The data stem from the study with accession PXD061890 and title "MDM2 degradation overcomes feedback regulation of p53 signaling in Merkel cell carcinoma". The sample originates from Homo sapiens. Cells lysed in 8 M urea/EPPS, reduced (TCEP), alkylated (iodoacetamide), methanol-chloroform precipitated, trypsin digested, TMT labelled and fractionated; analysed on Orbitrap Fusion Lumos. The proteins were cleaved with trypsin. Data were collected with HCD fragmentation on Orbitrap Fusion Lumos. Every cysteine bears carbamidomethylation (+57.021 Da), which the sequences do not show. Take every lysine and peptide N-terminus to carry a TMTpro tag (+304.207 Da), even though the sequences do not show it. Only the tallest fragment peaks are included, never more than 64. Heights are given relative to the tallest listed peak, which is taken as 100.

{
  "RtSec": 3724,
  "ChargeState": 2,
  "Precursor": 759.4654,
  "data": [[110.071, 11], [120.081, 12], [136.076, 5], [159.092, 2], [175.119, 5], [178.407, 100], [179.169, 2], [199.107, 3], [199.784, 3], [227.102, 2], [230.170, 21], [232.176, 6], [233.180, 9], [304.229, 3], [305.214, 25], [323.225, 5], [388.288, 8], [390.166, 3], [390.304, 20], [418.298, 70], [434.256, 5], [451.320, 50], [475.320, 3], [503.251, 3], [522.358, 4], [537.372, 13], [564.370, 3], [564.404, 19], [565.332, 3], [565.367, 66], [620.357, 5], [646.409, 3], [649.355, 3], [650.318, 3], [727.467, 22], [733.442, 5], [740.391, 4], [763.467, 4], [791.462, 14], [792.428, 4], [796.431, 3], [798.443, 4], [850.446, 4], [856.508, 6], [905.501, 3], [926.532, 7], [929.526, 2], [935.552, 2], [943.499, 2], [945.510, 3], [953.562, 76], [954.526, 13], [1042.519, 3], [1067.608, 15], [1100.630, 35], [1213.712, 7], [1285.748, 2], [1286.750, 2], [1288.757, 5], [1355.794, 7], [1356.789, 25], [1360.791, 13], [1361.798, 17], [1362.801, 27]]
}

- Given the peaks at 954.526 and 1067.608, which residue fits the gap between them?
  A difference of 113.082 is observed; it matches leucine or isoleucine (L/I), residue mass 113.084.

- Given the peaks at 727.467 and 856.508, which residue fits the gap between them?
  A residue mass of 129.043, that of glutamate (E), matches the observed gap of 129.041.

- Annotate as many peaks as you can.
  [(120.081, "imm. F"), (136.076, "imm. Y"), (199.107, "int. PE-CO"), (227.102, "int. PE"), (305.214, "whole tag"), (390.166, "int. PEY"), (390.304, "a1"), (418.298, "b1"), (451.320, "y1"), (503.251, "int. PEYL"), (537.372, "a2"), (564.404, "y2"), (565.367, "b2"), (727.467, "y3"), (763.467, "a4"), (791.462, "b4"), (856.508, "y4"), (926.532, "a5"), (935.552, "y5-H2O"), (953.562, "y5"), (954.526, "b5"), (1067.608, "b6"), (1100.630, "y6")]

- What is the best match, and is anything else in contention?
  {"LFPEYLK": "99%"}

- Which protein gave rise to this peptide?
  Histone-lysine N-methyltransferase 2D (KMT2D, O14686), residues 5283 to 5289.